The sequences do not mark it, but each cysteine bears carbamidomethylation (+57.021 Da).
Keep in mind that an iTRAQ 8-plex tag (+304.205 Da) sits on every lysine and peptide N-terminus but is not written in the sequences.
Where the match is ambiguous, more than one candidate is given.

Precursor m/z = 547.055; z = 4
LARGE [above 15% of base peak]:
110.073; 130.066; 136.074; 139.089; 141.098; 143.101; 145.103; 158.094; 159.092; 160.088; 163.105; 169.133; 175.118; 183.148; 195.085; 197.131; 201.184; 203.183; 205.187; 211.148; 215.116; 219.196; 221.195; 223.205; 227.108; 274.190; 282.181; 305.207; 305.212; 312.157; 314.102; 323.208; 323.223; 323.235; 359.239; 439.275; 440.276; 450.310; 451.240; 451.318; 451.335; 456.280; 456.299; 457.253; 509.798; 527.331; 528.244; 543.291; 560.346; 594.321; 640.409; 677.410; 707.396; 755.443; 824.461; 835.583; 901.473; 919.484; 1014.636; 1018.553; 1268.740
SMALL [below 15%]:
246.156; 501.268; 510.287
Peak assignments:
m/z 175.12: y1
m/z 246.16: y2
m/z 359.24: y3
m/z 456.30: y4
m/z 527.33: y5
m/z 640.41: y6
m/z 755.44: y7
m/z 919.48: b6
m/z 1018.55: b7
m/z 158.09: y1-NH3
m/z 901.47: b6-H2O
m/z 451.24: b6-H2O(2+)
m/z 282.18: int IAP
m/z 312.16: int PVD
m/z 110.07: H immonium
m/z 305.21: tag ion
Best match: GHFSVSVPVDTDIAPIAR 0.90
PTMs: only the fixed ones | Calculated monoisotopic mass: 2184.1846 Da | Matched intensity: 28% | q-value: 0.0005 | Measured neutral mass: 2184.191 Da

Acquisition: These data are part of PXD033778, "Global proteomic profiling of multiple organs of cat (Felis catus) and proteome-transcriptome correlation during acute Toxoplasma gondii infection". The sample was prepared from Felis catus. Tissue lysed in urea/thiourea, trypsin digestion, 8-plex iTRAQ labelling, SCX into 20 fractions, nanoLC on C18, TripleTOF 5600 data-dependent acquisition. Recorded for this sample: time: 7 days post-infection. For digestion, trypsin was used. These spectra were measured on TripleTOF 5600.